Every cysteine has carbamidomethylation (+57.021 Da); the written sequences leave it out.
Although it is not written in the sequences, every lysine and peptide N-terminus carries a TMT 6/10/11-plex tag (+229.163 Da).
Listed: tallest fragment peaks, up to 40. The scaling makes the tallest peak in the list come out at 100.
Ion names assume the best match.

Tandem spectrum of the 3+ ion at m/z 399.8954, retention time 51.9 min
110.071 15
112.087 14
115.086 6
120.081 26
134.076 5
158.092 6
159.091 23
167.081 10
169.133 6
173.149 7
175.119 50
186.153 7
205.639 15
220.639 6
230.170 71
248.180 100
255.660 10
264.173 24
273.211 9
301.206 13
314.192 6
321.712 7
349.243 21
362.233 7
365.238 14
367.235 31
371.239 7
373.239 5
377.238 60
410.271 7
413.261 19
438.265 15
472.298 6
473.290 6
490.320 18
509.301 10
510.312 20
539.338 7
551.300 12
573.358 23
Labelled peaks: {"112.087": "R-NH3 immonium", "120.081": "F immonium", "158.092": "y1-NH3", "175.119": "y1", "230.170": "whole tag", "255.660": "y4-NH3^2", "264.173": "y4^2", "314.192": "y2-NH3", "349.243": "a1", "362.233": "y6-H3PO4^2", "367.235": "precursor-H3PO4^3", "377.238": "b1", "413.261": "y3-NH3", "490.320": "b2", "510.312": "y4-NH3", "573.358": "b3-H3PO4"}
Top candidate: FLT(ph)PVRR
Assignment confidence: 90%
Close rivals: FIT(ph)PVRR - 10%
Elemental formula: C49[13C]4H90N14[15N]O14P; Theoretical neutral mass: 1196.6634 Da; Share of listed intensity explained: 56%; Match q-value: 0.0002; Residues the ladder does not order: P4-R6

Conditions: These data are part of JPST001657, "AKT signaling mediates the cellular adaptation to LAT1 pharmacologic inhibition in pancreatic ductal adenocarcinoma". Taxonomy: Homo sapiens. The study asks how pancreatic cancer cells adapt to pharmacologic inhibition of the amino acid transporter LAT1. MIA PaCa-2 cells were treated with the LAT1 inhibitor JPH203, and a second experiment combined it with the AKT inhibitor MK-2206. Each experiment is one TMT-multiplexed set: the phosphoproteomics set was enriched by IMAC and run as several fractions, and the combination set was run as two runs. Proteins were cut into peptides with trypsin. Tandem mass spectra were obtained on Q Exactive.